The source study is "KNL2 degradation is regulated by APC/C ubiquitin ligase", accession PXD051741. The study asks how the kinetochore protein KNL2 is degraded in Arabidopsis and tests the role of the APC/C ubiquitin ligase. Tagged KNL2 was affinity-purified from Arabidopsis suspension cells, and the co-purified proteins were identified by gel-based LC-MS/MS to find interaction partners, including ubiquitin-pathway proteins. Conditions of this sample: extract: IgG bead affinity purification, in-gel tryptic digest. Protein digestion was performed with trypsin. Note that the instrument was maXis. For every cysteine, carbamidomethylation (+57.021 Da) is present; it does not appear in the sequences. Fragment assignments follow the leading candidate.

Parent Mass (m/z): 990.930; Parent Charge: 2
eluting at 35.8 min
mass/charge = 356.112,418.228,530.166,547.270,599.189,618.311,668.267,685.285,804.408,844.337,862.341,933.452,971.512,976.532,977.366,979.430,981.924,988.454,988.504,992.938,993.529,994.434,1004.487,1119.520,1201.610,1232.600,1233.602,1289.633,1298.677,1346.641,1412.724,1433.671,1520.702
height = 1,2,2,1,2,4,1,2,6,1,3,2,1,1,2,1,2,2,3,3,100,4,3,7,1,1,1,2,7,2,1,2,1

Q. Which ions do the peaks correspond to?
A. y4 at 418.23, y5 at 547.27, y6 at 618.31, y8 at 804.41, y9 at 933.45, y10 at 1004.49, y11 at 1119.52, y12 at 1232.60, y14 at 1346.64, y15 at 1433.67, y16 at 1520.70, b9 at 862.34, b10 at 977.37, b3-H2O at 356.11, b5-H2O at 530.17, b9-H2O at 844.34, p-H2O^2 at 981.92, y12 iso1 at 1233.60

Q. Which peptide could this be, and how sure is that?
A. EDESSSGGLDAESVAESSPK, 99%

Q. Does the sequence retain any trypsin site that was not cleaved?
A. Missed cleavages: none.

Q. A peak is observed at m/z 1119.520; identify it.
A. The peak at m/z 1119.520 is the ion y11, which here means the last 11 residues (DAESVAESSPK), charge 1+.